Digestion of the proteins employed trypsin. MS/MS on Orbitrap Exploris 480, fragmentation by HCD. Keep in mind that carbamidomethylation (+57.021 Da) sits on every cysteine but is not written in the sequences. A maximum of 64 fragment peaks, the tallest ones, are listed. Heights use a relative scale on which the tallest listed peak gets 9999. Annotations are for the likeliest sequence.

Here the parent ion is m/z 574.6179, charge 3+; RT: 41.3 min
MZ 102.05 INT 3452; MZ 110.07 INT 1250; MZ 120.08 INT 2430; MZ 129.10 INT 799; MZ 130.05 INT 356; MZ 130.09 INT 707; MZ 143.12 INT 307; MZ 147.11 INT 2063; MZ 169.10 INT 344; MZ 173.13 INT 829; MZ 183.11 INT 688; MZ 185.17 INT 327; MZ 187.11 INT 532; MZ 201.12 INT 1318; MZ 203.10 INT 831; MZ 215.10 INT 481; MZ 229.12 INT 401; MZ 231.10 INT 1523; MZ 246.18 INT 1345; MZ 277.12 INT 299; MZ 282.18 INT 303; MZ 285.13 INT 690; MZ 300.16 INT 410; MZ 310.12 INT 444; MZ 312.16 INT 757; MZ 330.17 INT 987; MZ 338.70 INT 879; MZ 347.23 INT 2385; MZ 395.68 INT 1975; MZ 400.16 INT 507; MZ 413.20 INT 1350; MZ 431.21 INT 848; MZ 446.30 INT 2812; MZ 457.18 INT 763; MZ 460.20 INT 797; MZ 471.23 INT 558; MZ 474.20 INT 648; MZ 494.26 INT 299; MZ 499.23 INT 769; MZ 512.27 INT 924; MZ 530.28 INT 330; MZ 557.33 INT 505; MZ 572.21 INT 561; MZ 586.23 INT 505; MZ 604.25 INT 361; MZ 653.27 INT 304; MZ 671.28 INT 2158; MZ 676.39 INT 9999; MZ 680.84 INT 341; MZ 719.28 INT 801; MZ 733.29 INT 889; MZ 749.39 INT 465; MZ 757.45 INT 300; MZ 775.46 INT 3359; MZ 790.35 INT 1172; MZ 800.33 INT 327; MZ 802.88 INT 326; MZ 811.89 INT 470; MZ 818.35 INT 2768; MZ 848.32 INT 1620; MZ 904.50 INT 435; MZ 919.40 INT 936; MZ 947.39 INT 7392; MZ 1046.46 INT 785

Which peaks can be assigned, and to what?
147.11: y(1) +K | 246.18: y(2) +V | 347.23: y(3) +T | 446.30: y(4) +V | 676.39: y(6) +TE | 338.70: y(6)^2 | 775.46: y(7) +V | 904.50: y(8) +E | 680.84: y(12)^2 | 811.89: y(14)^2 +DF | 215.10: b(2) +VD | 499.23: b(4) +FH | 671.28: b(6) +GD | 818.35: b(7) +F | 947.39: b(8) +E | 474.20: b(8)^2 | 1046.46: b(9) +V | 129.10: y(1)-18 | 130.09: y(1)-17 | 557.33: y(5)-18 | 757.45: y(7)-18 | 802.88: y(14)-18^2 | 653.27: b(6)-18 | 800.33: b(7)-18 | 187.11: a(2) | 471.23: a(4) | 790.35: a(7) | 919.40: a(8) | 173.13: int. VT-28 | 183.11: int. VT-18 | 201.12: int. VT | 203.10: int. TE-28 | 229.12: int. EV | 231.10: int. TE | 277.12: int. FE | 285.13: int. FH | 310.12: int. HGD | 312.16: int. EVT-18 | 330.17: int. EVT | 400.16: int. DFH | 431.21: int. TEVT | 457.18: int. DFHG | 102.05: immonium E | 110.07: immonium H | 120.08: immonium F

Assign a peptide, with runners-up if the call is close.
VDFHGDFEVTEVTVK (confidence 0.99)

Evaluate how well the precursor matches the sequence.
The m/z calculates to 574.6175, so the error is +0.6 ppm.

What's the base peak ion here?
Identity of m/z 676.39: y(6) - the last 6 residues (TEVTVK), charge 1+.

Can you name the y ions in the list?
y1, y2, y3, y4, y6, y7, y8, y12 and y14.

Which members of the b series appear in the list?
b2, b4, b6, b7, b8 and b9.